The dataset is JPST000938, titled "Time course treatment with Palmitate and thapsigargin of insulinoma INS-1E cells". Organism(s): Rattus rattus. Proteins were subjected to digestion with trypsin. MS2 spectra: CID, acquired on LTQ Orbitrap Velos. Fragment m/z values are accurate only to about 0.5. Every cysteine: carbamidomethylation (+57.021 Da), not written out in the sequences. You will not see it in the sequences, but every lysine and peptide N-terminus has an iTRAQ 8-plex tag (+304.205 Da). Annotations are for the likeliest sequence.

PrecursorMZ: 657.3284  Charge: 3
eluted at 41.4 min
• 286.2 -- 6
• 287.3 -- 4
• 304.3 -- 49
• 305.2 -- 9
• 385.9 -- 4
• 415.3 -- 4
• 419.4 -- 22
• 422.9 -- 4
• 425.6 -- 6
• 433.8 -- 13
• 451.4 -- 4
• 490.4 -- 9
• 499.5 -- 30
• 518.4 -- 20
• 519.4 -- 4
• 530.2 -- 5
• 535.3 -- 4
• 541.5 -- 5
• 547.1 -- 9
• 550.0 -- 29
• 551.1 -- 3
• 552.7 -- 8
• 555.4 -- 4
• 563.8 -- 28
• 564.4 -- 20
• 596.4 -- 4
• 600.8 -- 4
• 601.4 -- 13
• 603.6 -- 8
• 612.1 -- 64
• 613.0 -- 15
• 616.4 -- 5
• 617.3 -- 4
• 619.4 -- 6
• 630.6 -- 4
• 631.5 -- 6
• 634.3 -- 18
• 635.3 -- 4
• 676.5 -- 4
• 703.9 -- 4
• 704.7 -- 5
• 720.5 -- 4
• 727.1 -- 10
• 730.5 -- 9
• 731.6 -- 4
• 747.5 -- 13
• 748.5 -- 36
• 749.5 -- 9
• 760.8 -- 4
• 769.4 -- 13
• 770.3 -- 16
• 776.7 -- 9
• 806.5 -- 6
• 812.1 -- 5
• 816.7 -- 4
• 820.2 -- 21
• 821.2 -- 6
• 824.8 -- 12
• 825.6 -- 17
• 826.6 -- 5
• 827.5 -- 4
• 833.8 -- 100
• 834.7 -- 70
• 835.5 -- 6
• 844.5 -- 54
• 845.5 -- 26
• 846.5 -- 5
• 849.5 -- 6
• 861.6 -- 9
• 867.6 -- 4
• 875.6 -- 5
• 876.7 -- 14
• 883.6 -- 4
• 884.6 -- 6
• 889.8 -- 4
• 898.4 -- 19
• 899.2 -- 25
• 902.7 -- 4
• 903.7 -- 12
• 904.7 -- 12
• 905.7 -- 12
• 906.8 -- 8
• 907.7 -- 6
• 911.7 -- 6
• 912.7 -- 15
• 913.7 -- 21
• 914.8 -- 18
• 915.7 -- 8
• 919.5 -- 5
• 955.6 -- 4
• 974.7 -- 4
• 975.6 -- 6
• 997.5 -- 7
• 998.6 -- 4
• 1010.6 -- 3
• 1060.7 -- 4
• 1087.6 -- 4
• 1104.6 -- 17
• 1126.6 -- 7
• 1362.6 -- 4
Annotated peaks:
mz,ion
286.2,y2-H2O
304.3,y2
415.3,y3-H2O
419.4,b1
422.9,y7^2
490.4,a2
499.5,b6^2
518.4,b2
519.4,b2 isotope
530.2,y4-NH3
563.8,b7^2
600.8,y10^2
603.6,b8-H2O^2
612.1,b8^2
616.4,y5-H2O
619.4,b3
634.3,y5
635.3,y5 isotope
676.5,y11^2
727.1,y12^2
747.5,y6
769.4,b11^2
776.7,y13^2
833.8,b12^2
844.5,y7
845.5,y7 isotope
883.6,b5
898.4,b13^2
997.5,b6
998.6,b6 isotope
1087.6,y9
1126.6,b7
Sequences that fit:
- NVTELNEPLSNEER and a sodium ion in place of a proton (+21.982 Da), position not fixed by the fragments [highly likely]
From protein: 14-3-3 protein gamma (Ywhag, P61983) | Residues: 29-42